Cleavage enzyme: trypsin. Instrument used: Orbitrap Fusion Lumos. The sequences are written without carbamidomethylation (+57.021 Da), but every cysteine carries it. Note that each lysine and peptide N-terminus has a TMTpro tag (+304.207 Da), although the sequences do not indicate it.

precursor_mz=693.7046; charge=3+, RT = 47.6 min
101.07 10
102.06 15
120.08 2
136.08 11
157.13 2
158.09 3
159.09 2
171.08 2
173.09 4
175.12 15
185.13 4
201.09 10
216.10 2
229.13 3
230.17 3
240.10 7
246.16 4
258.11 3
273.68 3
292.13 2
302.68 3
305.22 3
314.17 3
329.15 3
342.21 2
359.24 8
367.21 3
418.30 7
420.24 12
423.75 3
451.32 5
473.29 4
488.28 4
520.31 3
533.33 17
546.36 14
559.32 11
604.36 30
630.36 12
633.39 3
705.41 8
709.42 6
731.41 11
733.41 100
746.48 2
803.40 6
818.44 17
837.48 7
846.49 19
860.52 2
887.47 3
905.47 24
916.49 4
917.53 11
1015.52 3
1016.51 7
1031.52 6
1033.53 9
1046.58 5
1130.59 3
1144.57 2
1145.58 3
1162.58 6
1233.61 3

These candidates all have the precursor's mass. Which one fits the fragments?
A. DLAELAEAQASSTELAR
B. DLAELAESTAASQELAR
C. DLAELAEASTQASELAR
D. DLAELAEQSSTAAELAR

Result: D, DLAELAEQSSTAAELAR. The matched b and y ions number 14 for A, 14 for B, 14 for C and 19 for D.

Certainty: 0.99
Fragment annotation:
mz,ion
101.07,imm(Q)
102.06,imm(E)
157.13,LA-CO internal
158.09,y1-NH3
173.09,TA internal
175.12,y1
185.13,LA internal
201.09,AE internal
216.10,QS internal
229.13,y2-NH3
240.10,EQ-H2O internal
246.16,y2
258.11,EQ internal
305.22,tag ion
314.17,LAE internal
329.15,AEQ internal
342.21,y3-NH3
359.24,y3
420.24,b1
488.28,y4
533.33,b2
559.32,y5
604.36,b3
630.36,y6
705.41,a4
731.41,y7
733.41,b4
818.44,y8
846.49,b5
887.47,y9-H2O
905.47,y9
917.53,b6
1015.52,y10-H2O
1016.51,y10-NH3
1033.53,y10
1046.58,b7
1144.57,y11-H2O
1145.58,y11-H2O isotope
1162.58,y11
1233.61,y12